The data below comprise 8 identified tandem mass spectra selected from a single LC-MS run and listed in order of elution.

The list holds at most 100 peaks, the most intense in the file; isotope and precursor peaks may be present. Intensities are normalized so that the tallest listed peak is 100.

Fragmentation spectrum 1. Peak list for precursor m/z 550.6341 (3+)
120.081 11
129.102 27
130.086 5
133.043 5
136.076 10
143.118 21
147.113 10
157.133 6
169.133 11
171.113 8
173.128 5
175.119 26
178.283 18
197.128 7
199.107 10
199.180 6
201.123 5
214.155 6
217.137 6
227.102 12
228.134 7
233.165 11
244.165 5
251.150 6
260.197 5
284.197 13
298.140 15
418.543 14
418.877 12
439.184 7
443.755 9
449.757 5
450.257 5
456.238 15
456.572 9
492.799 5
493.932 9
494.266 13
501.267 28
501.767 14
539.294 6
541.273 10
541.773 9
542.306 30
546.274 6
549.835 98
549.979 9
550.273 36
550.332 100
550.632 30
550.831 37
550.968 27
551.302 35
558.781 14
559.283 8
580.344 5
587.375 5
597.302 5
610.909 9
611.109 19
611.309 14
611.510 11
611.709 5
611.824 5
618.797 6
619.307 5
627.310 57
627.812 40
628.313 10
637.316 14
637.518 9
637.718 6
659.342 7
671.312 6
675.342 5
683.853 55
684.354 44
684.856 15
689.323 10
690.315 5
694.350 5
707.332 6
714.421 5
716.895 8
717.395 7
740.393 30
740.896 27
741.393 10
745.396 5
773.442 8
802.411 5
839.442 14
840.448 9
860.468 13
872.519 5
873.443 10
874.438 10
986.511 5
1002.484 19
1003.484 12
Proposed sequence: GLILHDDRLASHFR
Estimated confidence: secure
Modifications: none | Order taken from the database: G1-L2, R8-A10, S11-F13
Ions assigned:
  627.31 y10²⁺
  683.85 y11²⁺
  684.35 y11²⁺ isotope
  627.81 y10²⁺ isotope
  551.30 precursor³⁺ 2nd isotope
  740.39 y12²⁺
  550.63 precursor³⁺
  501.27 y8²⁺
  550.97 precursor³⁺ isotope
  740.90 y12²⁺ isotope
  175.12 y1
  143.12 a2
  456.24 y11³⁺
  684.86 y11²⁺ 2nd isotope
  501.77 y8²⁺ isotope
  558.78 y9²⁺
  284.20 b3
  494.27 y12³⁺ isotope
  120.08 imm(F)
  741.39 y12²⁺ 2nd isotope
  628.31 y10²⁺ 2nd isotope
  493.93 y12³⁺
  443.76 y7²⁺
  456.57 y11³⁺ isotope
  171.11 b2
  559.28 y9²⁺ isotope
  546.27 y4
  618.80 y10-NH3²⁺
  675.34 y11-NH3²⁺

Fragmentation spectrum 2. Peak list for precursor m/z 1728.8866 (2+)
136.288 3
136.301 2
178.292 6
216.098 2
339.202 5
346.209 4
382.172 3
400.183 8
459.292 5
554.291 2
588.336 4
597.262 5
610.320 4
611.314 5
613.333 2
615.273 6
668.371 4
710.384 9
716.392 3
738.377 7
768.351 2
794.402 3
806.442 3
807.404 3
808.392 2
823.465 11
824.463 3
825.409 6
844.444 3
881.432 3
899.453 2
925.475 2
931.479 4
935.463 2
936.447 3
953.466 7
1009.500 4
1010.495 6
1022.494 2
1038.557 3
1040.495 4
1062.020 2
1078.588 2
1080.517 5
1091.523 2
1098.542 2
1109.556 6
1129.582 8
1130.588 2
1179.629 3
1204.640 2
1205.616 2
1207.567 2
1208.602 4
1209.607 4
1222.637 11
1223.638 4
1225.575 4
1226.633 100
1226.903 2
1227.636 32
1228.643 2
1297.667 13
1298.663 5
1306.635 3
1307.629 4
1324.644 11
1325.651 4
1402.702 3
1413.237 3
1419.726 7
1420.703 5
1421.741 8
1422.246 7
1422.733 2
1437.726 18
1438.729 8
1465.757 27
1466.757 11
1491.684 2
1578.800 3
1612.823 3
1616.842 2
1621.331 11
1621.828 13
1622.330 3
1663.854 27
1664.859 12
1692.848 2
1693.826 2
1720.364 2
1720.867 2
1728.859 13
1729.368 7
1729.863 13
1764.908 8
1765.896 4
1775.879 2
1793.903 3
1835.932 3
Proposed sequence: SQPSSQPLQSGQVLPSATPTPAAPPTSQQELQAK
Estimated confidence: secure
Modifications: none | Protein match: Nuclear receptor coactivator 5 (Ncoa5, Q91W39) | Position in protein: 401-434 | Order taken from the database: S1-Q2, P3-S4, S5-Q6, P7-L8, G11-Q12, P15-S16, P19-T20, P21-A22, P25-T26, Q32-K34
Ions assigned:
  1226.63 y11
  1227.64 y11 isotope
  1465.76 y14
  1663.85 y16
  1437.73 b14
  1297.67 y12
  1621.83 y32²⁺ isotope
  1664.86 a17
  1466.76 y14 isotope
  1621.33 y32²⁺
  1324.64 b13
  1421.74 y28²⁺
  1438.73 b14 isotope
  1129.58 y10
  1764.91 y17
  400.18 b4
  1422.25 y28²⁺ isotope
  953.47 b9
  1419.73 b14-H2O
  825.41 b8
  615.27 b6
  1420.70 b14-NH3
  611.31 int PLQSGQ
  459.29 y4
  597.26 b6-H2O
  339.20 int QPL
  1298.66 y12 isotope
  346.21 y3
  931.48 y8
  1325.65 b13 isotope
  610.32 int PSSQPL
  1040.50 b10
  1225.58 b12
  1307.63 b13-NH3
  1765.90 a18
  588.34 y5
  844.44 y7
  1306.64 b13-H2O
  1793.90 b18
  716.39 y6
  1612.82 y32-NH3²⁺
  1622.33 y32²⁺ 2nd isotope
  382.17 b4-H2O
  807.40 b8-H2O
  1835.93 y18
  936.45 b9-NH3
  1413.24 y28-NH3²⁺
  1022.49 b10-H2O
  216.10 b2
  925.48 a9
  1207.57 b12-H2O
  1130.59 y10 isotope
  935.46 b9-H2O
  1228.64 y11 2nd isotope
  1775.88 b18-H2O
  1692.85 b17

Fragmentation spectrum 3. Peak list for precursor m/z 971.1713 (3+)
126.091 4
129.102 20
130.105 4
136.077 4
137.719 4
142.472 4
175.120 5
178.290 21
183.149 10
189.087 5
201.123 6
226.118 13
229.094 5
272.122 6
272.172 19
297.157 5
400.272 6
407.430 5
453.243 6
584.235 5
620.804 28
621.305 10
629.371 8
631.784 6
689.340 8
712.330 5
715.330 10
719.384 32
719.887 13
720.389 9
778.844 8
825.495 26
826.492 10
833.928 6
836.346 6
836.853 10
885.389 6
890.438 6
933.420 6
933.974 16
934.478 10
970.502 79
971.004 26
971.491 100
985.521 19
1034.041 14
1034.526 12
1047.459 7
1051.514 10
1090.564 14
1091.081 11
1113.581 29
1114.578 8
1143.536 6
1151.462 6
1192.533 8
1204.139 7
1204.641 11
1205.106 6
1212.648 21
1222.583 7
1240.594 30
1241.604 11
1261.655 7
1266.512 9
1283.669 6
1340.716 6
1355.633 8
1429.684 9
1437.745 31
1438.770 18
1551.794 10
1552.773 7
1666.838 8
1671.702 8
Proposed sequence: TSTTNGGILTVSIDNPGAVQC(+57.02)PVTQKPR
Estimated confidence: secure
Modifications: carbamidomethylation on C21 | Protein match: UAP56-interacting factor (Fyttd1, Q91Z49) | Position in protein: 221-248 | Order taken from the database: T1-S2, T3-N5, G6-I8, T10-V11, S12-I13, P22-V23, T24-Q25
Ions assigned:
  719.38 y13²⁺
  1437.75 y13
  1113.58 y9
  825.50 y7
  1212.65 y10
  272.17 y2
  985.52 y8
  933.97 y17²⁺
  1034.04 y19²⁺
  1090.56 y20²⁺
  226.12 int PGA
  719.89 y13²⁺ isotope
  1204.64 y23²⁺ isotope
  715.33 b8-NH3
  934.48 y17²⁺ isotope
  1551.79 y14
  826.49 y7 isotope
  720.39 y13²⁺ 2nd isotope
  629.37 y5
  1114.58 y9 isotope
  1666.84 y15
  1204.14 y23²⁺
  272.12 b3-H2O
  1340.72 y12
  1283.67 y11
  833.93 y15²⁺
  201.12 int TV
  400.27 y3
  453.24 int PGAVQ
  189.09 b2
  229.09 int NGG
  175.12 y1

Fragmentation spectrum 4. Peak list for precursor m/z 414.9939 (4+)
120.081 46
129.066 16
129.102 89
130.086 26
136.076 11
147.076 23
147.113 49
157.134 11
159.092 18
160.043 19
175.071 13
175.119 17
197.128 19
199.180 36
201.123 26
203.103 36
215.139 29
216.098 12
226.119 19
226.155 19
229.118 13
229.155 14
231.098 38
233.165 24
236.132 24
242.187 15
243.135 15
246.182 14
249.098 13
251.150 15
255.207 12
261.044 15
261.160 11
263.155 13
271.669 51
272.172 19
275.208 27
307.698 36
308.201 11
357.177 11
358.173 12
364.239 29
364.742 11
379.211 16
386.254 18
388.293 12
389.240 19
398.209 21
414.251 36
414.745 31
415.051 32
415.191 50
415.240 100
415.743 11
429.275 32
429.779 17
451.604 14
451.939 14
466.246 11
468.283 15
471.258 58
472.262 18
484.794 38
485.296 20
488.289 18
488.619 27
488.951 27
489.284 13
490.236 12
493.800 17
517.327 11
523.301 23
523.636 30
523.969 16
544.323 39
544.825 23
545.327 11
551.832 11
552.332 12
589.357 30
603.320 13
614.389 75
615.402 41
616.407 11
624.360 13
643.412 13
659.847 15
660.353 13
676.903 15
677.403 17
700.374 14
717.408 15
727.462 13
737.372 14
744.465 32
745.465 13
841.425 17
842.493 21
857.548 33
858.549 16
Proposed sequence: IKNDVTELENLIKK
Estimated confidence: secure
Modifications: none | Protein match: Swi5-dependent recombination DNA repair protein 1 homolog (Sfr1, Q8BP27) | Position in protein: 254-267 | Order taken from the database: I1-K2, N3-D4, E9-L11
Ions assigned:
  129.10 y1-H2O
  471.26 b4
  147.11 y1
  544.32 y9²⁺
  484.79 y8-H2O²⁺
  857.55 y7
  429.28 y7²⁺
  744.47 y6
  275.21 y2
  130.09 y1-NH3
  236.13 b4²⁺
  544.83 y9²⁺ isotope
  485.30 y8-H2O²⁺ isotope
  472.26 b4 isotope
  493.80 y8²⁺
  429.78 y7²⁺ isotope
  858.55 y7 isotope
  242.19 b2
  745.47 y6 isotope
  388.29 y3
  358.17 int KND
  545.33 y9²⁺ 2nd isotope
  357.18 int LEN

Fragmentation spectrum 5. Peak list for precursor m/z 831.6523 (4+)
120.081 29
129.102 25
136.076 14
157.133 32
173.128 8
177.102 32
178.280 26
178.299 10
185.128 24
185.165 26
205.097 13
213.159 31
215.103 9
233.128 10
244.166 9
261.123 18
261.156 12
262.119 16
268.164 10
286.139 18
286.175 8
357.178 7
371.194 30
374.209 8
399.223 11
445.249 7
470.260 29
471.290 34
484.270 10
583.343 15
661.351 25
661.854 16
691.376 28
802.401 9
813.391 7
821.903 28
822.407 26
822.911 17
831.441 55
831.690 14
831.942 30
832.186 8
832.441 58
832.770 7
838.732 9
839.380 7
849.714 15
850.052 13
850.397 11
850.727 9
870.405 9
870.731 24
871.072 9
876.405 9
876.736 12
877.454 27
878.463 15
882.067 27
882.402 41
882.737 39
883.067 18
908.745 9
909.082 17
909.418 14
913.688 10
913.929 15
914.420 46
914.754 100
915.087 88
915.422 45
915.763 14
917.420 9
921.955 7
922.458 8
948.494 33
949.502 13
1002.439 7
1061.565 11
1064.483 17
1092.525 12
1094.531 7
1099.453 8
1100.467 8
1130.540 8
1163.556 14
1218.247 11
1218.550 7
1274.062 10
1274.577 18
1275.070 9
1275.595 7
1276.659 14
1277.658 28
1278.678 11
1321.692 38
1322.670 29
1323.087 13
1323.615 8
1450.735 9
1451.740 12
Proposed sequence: AIVDALPPPC(+57.02)ESAC(+57.02)SLPTDVDKWFHQQKN
Estimated confidence: secure
Modifications: carbamidomethylation on C10 and carbamidomethylation on C14 | Protein match: Inorganic pyrophosphatase (Ppa1, Q9D819) | Position in protein: 261-289 | Order taken from the database: A1-I2, V3-D4, P9-C14, S15-L16, P17-Q27, K28-N29
Ions assigned:
  914.75 y23³⁺ isotope
  915.09 y23³⁺ 2nd isotope
  914.42 y23³⁺
  915.42 y23³⁺ 3rd isotope
  882.40 y22³⁺ isotope
  882.74 y22³⁺ 2nd isotope
  157.13 a2
  120.08 imm(F)
  470.26 b5
  821.90 y13²⁺
  882.07 y22³⁺
  822.41 y13²⁺ isotope
  185.13 b2
  286.14 int VDA
  883.07 y22³⁺ 3rd isotope
  822.91 y13²⁺ 2nd isotope
  583.34 b6
  849.71 y21³⁺
  850.05 y21³⁺ isotope
  261.16 y2
  399.22 b4
  1274.06 y21²⁺
  922.46 y15²⁺ isotope
  813.39 y13-NH3²⁺
  921.96 y15²⁺
Probably co-isolated: IVEPYIAWGYPNLK (2+), giving b2 213.16, y4 471.29, y6 691.38, y7 877.45, y8 948.49, y11 1321.69, y12 1450.74

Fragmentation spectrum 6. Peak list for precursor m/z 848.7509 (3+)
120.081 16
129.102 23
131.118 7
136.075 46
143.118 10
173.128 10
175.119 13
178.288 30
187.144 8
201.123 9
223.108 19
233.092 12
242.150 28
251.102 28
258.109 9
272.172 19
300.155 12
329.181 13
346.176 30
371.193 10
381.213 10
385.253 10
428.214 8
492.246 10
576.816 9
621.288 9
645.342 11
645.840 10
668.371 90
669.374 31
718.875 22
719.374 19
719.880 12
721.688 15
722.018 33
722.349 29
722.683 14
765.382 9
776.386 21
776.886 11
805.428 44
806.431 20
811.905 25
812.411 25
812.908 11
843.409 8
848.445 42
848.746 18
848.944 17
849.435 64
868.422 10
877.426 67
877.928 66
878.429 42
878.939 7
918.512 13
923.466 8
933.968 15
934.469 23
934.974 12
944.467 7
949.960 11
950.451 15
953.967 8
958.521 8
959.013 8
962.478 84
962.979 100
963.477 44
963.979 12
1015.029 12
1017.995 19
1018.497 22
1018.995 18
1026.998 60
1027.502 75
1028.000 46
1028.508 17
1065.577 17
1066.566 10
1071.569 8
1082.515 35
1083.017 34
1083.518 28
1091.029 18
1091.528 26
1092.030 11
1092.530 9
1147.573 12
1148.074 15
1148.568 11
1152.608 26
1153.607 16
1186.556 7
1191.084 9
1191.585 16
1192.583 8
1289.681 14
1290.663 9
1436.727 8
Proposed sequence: YSLQEGIMADFHSFIHPGEIPR
Estimated confidence: secure
Modifications: none | Protein match: Protein maelstrom homolog (Mael, Q8BVN9) | Position in protein: 144-165 | Order taken from the database: P17-E19
Ions assigned:
  962.98 y17²⁺ isotope
  668.37 y6
  962.48 y17²⁺
  1027.50 y18²⁺ isotope
  877.43 y15²⁺
  877.93 y15²⁺ isotope
  1027.00 y18²⁺
  1028.00 y18²⁺ 2nd isotope
  136.08 imm(Y)
  963.48 y17²⁺ 2nd isotope
  805.43 y7
  878.43 y15²⁺ 2nd isotope
  1082.52 y19-NH3²⁺
  1083.02 y19-NH3²⁺ isotope
  669.37 y6 isotope
  346.18 b3-H2O
  242.15 int LQ
  1083.52 y19-NH3²⁺ 2nd isotope
  251.10 b2
  1152.61 y10
  1091.53 y19²⁺ isotope
  812.41 y14²⁺ isotope
  811.91 y14²⁺
  934.47 y16²⁺ isotope
  718.88 y12²⁺
  1018.50 y18-H2O²⁺ isotope
  776.39 y13²⁺
  806.43 y7 isotope
  719.37 y12²⁺ isotope
  1018.00 y18-H2O²⁺
  272.17 y2
  223.11 a2
  1091.03 y19²⁺
  848.75 precursor³⁺
  1019.00 y18-H2O²⁺ 2nd isotope
  1028.51 y18²⁺ 3rd isotope
  1065.58 y9
  1191.59 y21²⁺ isotope
  1153.61 y10 isotope
  120.08 imm(F)
  933.97 y16²⁺
  1148.07 y20²⁺ isotope
  1289.68 y11
  329.18 int SLQ
  918.51 y8
  175.12 y1
  934.97 y16²⁺ 2nd isotope
  963.98 y17²⁺ 3rd isotope
  1147.57 y20²⁺
  233.09 b2-H2O
  719.88 y12²⁺ 2nd isotope
  300.16 int EGI
  645.34 y11²⁺
  776.89 y13²⁺ isotope
  812.91 y14²⁺ 2nd isotope
  1092.03 y19²⁺ 2nd isotope
  1148.57 y20²⁺ 2nd isotope
  492.25 b4
  385.25 y3
  173.13 int SL-CO
  371.19 int LQE
  868.42 y15-H2O²⁺
  645.84 y11²⁺ isotope
  621.29 b5
  258.11 int QE
  576.82 y10²⁺
  1191.08 y21²⁺
  1092.53 y19²⁺ 3rd isotope
  765.38 y20³⁺
  201.12 int SL
  1436.73 y12
  953.97 y17-NH3²⁺
  428.21 int LQEG

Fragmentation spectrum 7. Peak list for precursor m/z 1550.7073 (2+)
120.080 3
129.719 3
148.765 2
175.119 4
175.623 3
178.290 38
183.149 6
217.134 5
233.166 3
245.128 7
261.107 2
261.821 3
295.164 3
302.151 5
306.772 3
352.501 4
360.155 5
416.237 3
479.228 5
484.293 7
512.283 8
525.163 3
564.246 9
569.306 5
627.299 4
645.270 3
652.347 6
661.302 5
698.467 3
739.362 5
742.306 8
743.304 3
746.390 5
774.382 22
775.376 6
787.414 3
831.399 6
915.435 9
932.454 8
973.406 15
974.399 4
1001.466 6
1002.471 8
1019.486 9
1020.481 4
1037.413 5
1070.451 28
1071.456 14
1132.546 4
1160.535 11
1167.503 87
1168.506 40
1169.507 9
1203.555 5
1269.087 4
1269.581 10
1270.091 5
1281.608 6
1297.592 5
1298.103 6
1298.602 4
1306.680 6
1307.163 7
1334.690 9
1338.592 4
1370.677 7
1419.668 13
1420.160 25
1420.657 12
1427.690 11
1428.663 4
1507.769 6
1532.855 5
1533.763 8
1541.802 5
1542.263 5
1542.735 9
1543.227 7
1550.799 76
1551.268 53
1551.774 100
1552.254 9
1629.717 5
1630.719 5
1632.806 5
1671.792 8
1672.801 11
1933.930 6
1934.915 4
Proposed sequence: FDPFGPIGTSPSGPNPDHLPPPGYDDMYL
Estimated confidence: secure
Modifications: none | Protein match: Proteasome inhibitor PI31 subunit (Psmf1, Q8BHL8) | Position in protein: 243-271 | Order taken from the database: F1-D2, P11-S12, G13-N15, P16-L19, P22-M27, Y28-L29
Ions assigned:
  1167.50 y10
  1168.51 y10 isotope
  1070.45 y9
  1420.16 y27²⁺ isotope
  774.38 b7
  973.41 y8
  1071.46 y9 isotope
  1419.67 y27²⁺
  1420.66 y27²⁺ 2nd isotope
  1269.58 y24²⁺ isotope
  564.25 b5
  1019.49 b10
  1169.51 y10 2nd isotope
  512.28 int PFGPI
  932.45 b9
  245.13 int PF
  831.40 b8
  1298.10 y25²⁺ isotope
  1001.47 b10-H2O
  1933.93 b19
  746.39 a7
  1630.72 y14 isotope
  661.30 b6
  1270.09 y24²⁺ 2nd isotope
  569.31 int PFGPIG
  217.13 int PF-CO
  1297.59 y25²⁺
  1203.56 b12
  360.16 b3
  1629.72 y14
  302.15 int PFG
  1132.55 b23-H2O²⁺
  1298.60 y25²⁺ 2nd isotope
  1269.09 y24²⁺
  1020.48 b10 isotope
  525.16 int YDDM
  295.16 y2
  120.08 imm(F)

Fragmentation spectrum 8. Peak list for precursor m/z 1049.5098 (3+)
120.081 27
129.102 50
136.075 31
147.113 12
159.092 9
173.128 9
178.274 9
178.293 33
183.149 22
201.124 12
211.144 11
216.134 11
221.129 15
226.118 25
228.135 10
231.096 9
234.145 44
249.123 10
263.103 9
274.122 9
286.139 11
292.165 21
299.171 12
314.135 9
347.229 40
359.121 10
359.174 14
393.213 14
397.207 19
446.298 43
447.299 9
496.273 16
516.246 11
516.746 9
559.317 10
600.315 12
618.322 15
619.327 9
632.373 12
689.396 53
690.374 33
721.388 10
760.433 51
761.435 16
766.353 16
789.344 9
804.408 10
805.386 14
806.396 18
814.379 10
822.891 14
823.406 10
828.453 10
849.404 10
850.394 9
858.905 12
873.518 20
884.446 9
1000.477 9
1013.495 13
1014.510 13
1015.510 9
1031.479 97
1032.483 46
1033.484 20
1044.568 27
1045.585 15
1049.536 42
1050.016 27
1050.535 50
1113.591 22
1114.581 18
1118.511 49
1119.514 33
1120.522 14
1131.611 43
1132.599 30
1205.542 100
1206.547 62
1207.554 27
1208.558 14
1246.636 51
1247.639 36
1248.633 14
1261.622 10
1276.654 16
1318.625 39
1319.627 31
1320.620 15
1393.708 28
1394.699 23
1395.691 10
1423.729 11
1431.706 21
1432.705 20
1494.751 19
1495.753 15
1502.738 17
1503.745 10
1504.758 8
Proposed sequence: LC(+57.02)KENGLDDQLMNLALLSSPEDMIEAAR
Estimated confidence: secure
Modifications: carbamidomethylation on C2 | Protein match: Intraflagellar transport protein 140 homolog (Ift140, E9PY46) | Position in protein: 1046-1073 | Order taken from the database: L1-C2, K3-N13, P20-E21, D22-M23, I24-R28
Ions assigned:
  1205.54 y11
  1031.48 y9
  1206.55 y11 isotope
  1118.51 y10
  1032.48 y9 isotope
  1318.63 y12
  1119.51 y10 isotope
  1319.63 y12 isotope
  1207.55 y11 2nd isotope
  1431.71 y13
  1432.71 y13 isotope
  1033.48 y9 2nd isotope
  1502.74 y14
  766.35 b13²⁺
  1320.62 y12 2nd isotope
  805.39 y7
  1120.52 y10 2nd isotope
  1208.56 y11 3rd isotope
  359.17 int LMN
  822.89 b14²⁺
  299.17 int NLA
  516.25 y9²⁺
  286.14 int GLD
  559.32 y5
  849.40 b15-H2O²⁺
  1503.75 y14 isotope
  814.38 b14-NH3²⁺
  359.12 int DDQ
  274.12 b2
  516.75 y9²⁺ isotope
  314.14 int SPE
  1504.76 y14 2nd isotope
Probably co-isolated: YKTPQPIGEVYFTETFDSGNLAGWVLSK (3+), giving y1 147.11, y2 234.15, b2 292.17, y3 347.23, b3 393.21, y4 446.30, b5 618.32, y5 632.37, y6 689.40, y7 760.43, b7 828.45, y8 873.52, b10 1113.59, y11 1131.61, y12 1246.64, b11 1276.65, y13 1393.71, b12 1423.73, y14 1494.75

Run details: Species: Mus musculus. The sample: material: chromatoid body from testis; genotype: Smg6 germ-cell conditional knockout (Ngn3-Cre); extract: DDX4 immunoprecipitation (chromatoid body isolation). The digestion used trypsin. Measured on LTQ Orbitrap Elite (HCD).